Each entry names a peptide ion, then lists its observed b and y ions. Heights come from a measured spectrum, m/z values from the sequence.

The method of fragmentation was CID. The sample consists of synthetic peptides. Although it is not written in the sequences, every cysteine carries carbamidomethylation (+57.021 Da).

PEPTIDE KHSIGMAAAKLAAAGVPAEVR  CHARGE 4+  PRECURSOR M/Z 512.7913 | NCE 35
175.10 <3> [b5(3+)] 175.12 <3> [y1]
202.12 <1> [y3(2+)] 218.78 <1> [b6(3+)]
237.64 <1> [y4(2+)] 266.14 <1> [b8(3+)]
266.16 <1> [b2] 274.19 <26> [y2]
286.16 <726> [y5(2+)] 289.82 <1> [b9(3+)]
327.67 <2> [b6(2+)] 335.70 <7> [y6(2+)]
353.19 <1> [b3] 363.19 <4> [b7(2+)]
364.21 <2> [y7(2+)] 370.21 <1> [b11(3+)]
394.57 <2> [y12(3+)] 398.71 <6> [b8(2+)]
399.73 <3> [y8(2+)] 403.23 <36> [y3]
417.57 <3> [b13(3+)] 418.25 <5> [y13(3+)]
434.23 <4> [b9(2+)] 435.25 <5> [y9(2+)]
441.25 <16> [b14(3+)] 441.93 <9> [y14(3+)]
460.26 <125> [b15(3+)] 465.61 <1> [y15(3+)]
466.28 <1> [b4] 474.27 <59> [y4]
498.28 <7> [b10(2+)] 523.30 <1> [b5]
525.63 <11> [b17(3+)] 527.31 <5> [y11(2+)]
549.31 <6> [b18(3+)] 554.82 <2> [b11(2+)]
571.32 <625> [y5] 590.34 <8> [b12(2+)]
591.35 <8> [y12(2+)] 592.33 <9> [b19(3+)]
625.86 <15> [b13(2+)] 626.87 <28> [y13(2+)]
640.69 <25> [y20(3+)] 654.34 <7> [b6]
661.37 <19> [b14(2+)] 662.39 <10> [y14(2+)]
670.39 <3> [y6] 689.88 <704> [b15(2+)]
697.91 <3> [y15(2+)] 725.38 <11> [b7]
727.41 <6> [y7] 739.42 <999> [b16(2+)]
796.41 <1> [b8] 798.45 <1> [y8]
823.46 <1> [b18(2+)] 867.45 <1> [b9]
869.48 <1> [y9] 887.99 <1> [b19(2+)]
940.52 <1> [y10]

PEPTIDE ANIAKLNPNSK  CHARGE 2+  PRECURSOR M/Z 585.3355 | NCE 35
186.09 <282> [b2] 234.14 <84> [y2]
280.15 <21> [y5(2+)] 299.17 <433> [b3]
306.20 <1> [b6(2+)] 348.19 <32> [y3]
363.22 <1> [b7(2+)] 370.21 <238> [b4]
400.73 <62> [y7(2+)] 411.75 <10> [b8(2+)]
436.25 <161> [y8(2+)] 445.24 <559> [y4]
468.77 <6> [b9(2+)] 492.80 <594> [y9(2+)]
498.30 <71> [b5] 512.28 <71> [b10(2+)]
549.82 <237> [y10(2+)] 559.28 <599> [y5]
611.39 <304> [b6] 672.37 <995> [y6]
725.43 <459> [b7] 800.46 <711> [y7]
822.48 <28> [b8] 871.50 <999> [y8]
936.53 <118> [b9] 984.58 <151> [y9]
1023.56 <110> [b10] 1098.63 <4> [y10]

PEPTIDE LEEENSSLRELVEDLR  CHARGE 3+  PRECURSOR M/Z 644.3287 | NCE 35
243.13 <91> [b2] 288.20 <102> [y2]
316.17 <9> [y5(2+)] 372.18 <23> [b3]
403.23 <7> [y3] 501.22 <21> [b4]
515.29 <32> [y8(2+)] 529.76 <38> [b9(2+)]
532.27 <76> [y4] 594.28 <86> [b10(2+)]
615.26 <54> [b5] 615.35 <54> [y10(2+)]
631.34 <134> [y5] 650.82 <22> [b11(2+)]
658.86 <49> [y11(2+)] 700.36 <67> [b12(2+)]
702.29 <5> [b6] 715.88 <96> [y12(2+)]
744.43 <24> [y6] 764.88 <25> [b13(2+)]
780.40 <92> [y13(2+)] 789.33 <8> [b7]
822.39 <126> [b14(2+)] 844.93 <999> [y14(2+)]
873.47 <17> [y7] 902.41 <7> [b8]
909.45 <122> [y15(2+)] 1029.57 <6> [y8]
1058.51 <10> [b9] 1142.65 <3> [y9]
1187.55 <4> [b10] 1300.64 <9> [b11]
1316.72 <1> [y11] 1399.71 <1> [b12]

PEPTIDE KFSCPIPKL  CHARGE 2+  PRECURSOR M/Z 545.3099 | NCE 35
235.67 <1> [y4(2+)] 260.20 <58> [y2]
276.17 <30> [b2] 284.20 <1> [y5(2+)]
357.25 <571> [y3] 363.20 <14> [b3]
364.21 <9> [y6(2+)] 367.19 <4> [b6(2+)]
407.73 <6> [y7(2+)] 415.72 <38> [b7(2+)]
470.33 <8> [y4] 479.76 <54> [b8(2+)]
481.26 <10> [y8(2+)] 523.23 <99> [b4]
567.39 <55> [y5] 620.29 <9> [b5]
727.42 <21> [y6] 733.37 <999> [b6]
814.45 <142> [y7] 830.42 <40> [b7]
958.52 <37> [b8] 961.52 <258> [y8]

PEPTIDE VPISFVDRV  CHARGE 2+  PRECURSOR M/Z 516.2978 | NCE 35
197.13 <68> [b2] 274.19 <34> [y2]
310.21 <48> [b3] 318.18 <11> [y5(2+)]
361.70 <2> [y6(2+)] 389.21 <48> [y3]
397.24 <33> [b4] 418.24 <31> [y7(2+)]
457.76 <245> [b8(2+)] 466.76 <999> [y8(2+)]
488.28 <115> [y4] 544.31 <22> [b5]
635.35 <155> [y5] 643.38 <15> [b6]
722.38 <456> [y6] 758.41 <20> [b7]
835.47 <202> [y7] 914.51 <4> [b8]
932.52 <48> [y8]

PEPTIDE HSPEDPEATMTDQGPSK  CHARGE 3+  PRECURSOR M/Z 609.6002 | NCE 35
225.10 <43> [b2] 226.10 <21> [b4(2+)]
234.14 <13> [y2] 258.64 <9> [y5(2+)]
316.16 <16> [y6(2+)] 322.15 <11> [b3]
331.20 <155> [y3] 332.14 <44> [b6(2+)]
366.68 <27> [y7(2+)] 388.22 <272> [y4]
396.66 <123> [b7(2+)] 432.18 <310> [b8(2+)]
432.20 <310> [y8(2+)] 451.19 <27> [b4]
482.70 <568> [b9(2+)] 482.72 <568> [y9(2+)]
516.28 <140> [y5] 518.24 <187> [y10(2+)]
548.22 <265> [b10(2+)] 566.22 <270> [b5]
598.75 <454> [b11(2+)] 631.29 <372> [y12(2+)]
631.30 <372> [y6] 656.26 <81> [b12(2+)]
663.27 <24> [b6] 688.80 <14> [y13(2+)]
720.29 <307> [b13(2+)] 732.35 <999> [y7]
748.80 <318> [b14(2+)] 753.32 <12> [y14(2+)]
792.32 <429> [b7] 801.85 <30> [y15(2+)]
840.84 <217> [b16(2+)] 845.37 <144> [y16(2+)]
863.35 <420> [b8] 863.39 <420> [y8]
964.40 <307> [b9] 964.44 <307> [y9]
1035.48 <21> [y10] 1095.44 <30> [b10]
1196.49 <7> [b11] 1261.57 <1> [y12]
1311.52 <3> [b12] 1376.60 <1> [y13]

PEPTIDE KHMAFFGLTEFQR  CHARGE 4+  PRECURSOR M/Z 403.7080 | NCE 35
133.07 <4> [b3(3+)] 133.58 <4> [b2(2+)]
152.09 <9> [y2(2+)] 175.12 <223> [y1]
199.10 <56> [b3(2+)] 225.63 <234> [y3(2+)]
234.62 <65> [b4(2+)] 254.80 <16> [b6(3+)]
266.16 <23> [b2] 290.15 <104> [y4(2+)]
303.18 <361> [y2] 308.16 <43> [b5(2+)]
311.50 <24> [b8(3+)] 340.67 <225> [y5(2+)]
345.18 <329> [b9(3+)] 388.20 <565> [b10(3+)]
397.20 <53> [b3] 397.21 <53> [y6(2+)]
410.20 <149> [b7(2+)] 437.22 <139> [b11(3+)]
450.25 <999> [y3] 466.74 <610> [b8(2+)]
495.24 <86> [y12(3+)] 499.26 <45> [y8(2+)]
517.27 <333> [b9(2+)] 572.79 <240> [y9(2+)]
579.29 <271> [y4] 581.79 <479> [b10(2+)]
608.31 <47> [y10(2+)] 615.31 <13> [b5]
655.32 <39> [b11(2+)] 680.34 <33> [y5]
719.35 <17> [b12(2+)] 762.38 <3> [b6]
819.40 <7> [b7] 850.44 <1> [y7]
932.48 <2> [b8]

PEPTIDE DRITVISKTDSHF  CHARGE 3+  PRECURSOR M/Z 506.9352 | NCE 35
152.08 <5> [y2(2+)] 166.09 <305> [y1]
193.11 <2> [b3(2+)] 253.11 <72> [y4(2+)]
272.14 <36> [b2] 293.17 <21> [b5(2+)]
303.15 <84> [y2] 303.63 <84> [y5(2+)]
349.71 <27> [b6(2+)] 385.22 <68> [b3]
390.18 <395> [y3] 393.23 <213> [b7(2+)]
411.19 <246> [y7(2+)] 486.27 <501> [b4]
505.20 <2> [y4] 507.80 <10> [b9(2+)]
517.27 <34> [y9(2+)] 565.31 <995> [b10(2+)]
585.34 <619> [b5] 606.25 <581> [y5]
608.83 <163> [b11(2+)] 624.34 <78> [y11(2+)]
677.36 <999> [b12(2+)] 698.42 <600> [b6]
702.39 <24> [y12(2+)] 734.35 <127> [y6]
785.45 <356> [b7] 821.38 <253> [y7]
913.55 <34> [b8] 934.46 <30> [y8]
1014.59 <1> [b9] 1033.53 <2> [y9]
1129.62 <6> [b10] 1216.65 <2> [b11]